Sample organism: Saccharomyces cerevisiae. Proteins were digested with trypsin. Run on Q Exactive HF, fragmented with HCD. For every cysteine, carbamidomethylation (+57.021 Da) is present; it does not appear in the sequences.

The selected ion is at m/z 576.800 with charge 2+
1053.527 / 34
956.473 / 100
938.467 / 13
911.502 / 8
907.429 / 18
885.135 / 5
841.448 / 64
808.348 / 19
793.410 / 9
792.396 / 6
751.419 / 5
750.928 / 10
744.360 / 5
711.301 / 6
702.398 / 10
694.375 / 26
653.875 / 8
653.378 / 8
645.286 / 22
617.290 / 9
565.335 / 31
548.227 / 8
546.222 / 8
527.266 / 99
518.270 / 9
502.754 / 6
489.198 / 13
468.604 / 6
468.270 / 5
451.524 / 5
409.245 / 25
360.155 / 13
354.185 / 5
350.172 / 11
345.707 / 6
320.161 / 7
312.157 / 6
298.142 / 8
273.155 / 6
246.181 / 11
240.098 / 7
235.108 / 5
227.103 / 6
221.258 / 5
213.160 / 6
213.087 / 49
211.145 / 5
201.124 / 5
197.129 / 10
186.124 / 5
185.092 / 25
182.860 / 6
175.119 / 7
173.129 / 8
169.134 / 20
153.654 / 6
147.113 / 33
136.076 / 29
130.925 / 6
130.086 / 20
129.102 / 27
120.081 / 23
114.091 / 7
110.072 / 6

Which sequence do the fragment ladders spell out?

With m/z 576.800 and charge 2+, the precursor has a neutral mass of 1151.585 Da.

Stepping through the y ions from the C-terminus, beginning from water plus a proton (19.018):
y1 147.113: +128.095 = K
y2 246.181: +99.068 = V
y3 409.245: +163.064 = Y
y? 565.335: +156.090 = a gap, perhaps R, or G + V
y? 694.375: +129.040 = E
y? 841.448: +147.073 = F
y? 956.473: +115.025 = D
y? 1053.527: +97.054 = P
Gap from the last y ion to MH+: 99.07 = V

b ions in order from the N-terminus, measured from a proton (1.007):
b2 197.129: +196.122 = a gap, perhaps P + V
b3 312.157: +115.028 = D
b? 645.286: +333.129 = a gap, perhaps F + W, or M(+15.99) + W
b? 744.360: +99.074 = V
b? 907.429: +163.069 = Y
The whole peptide (MH+ - H2O) lies 227.15 above the last b ion, matching a gap, perhaps A + R, or K + V

Between the cleavages of b 645.286 and y 565.335, by the precursor mass: 57.02 = G

Assigned peptide VPDFEGVYVK, theoretical mass 1151.586 Da.

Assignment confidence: 99%
Fragment assignments:
120.081: F immonium
129.102: y1-H2O
130.086: y1-NH3
136.076: Y immonium
147.113: y1
169.134: a2
185.092: PD-CO internal
197.129: b2
213.087: PD internal
246.181: y2
312.157: b3
320.161: GVY internal
360.155: PDF internal
409.245: y3
489.198: PDFE internal
527.266: y9²⁺
546.222: PDFEG internal
565.335: y5
617.290: a6
645.286: b6
694.375: y6
744.360: b7
841.448: y7
907.429: b8
938.467: y8-H2O
956.473: y8
1053.527: y9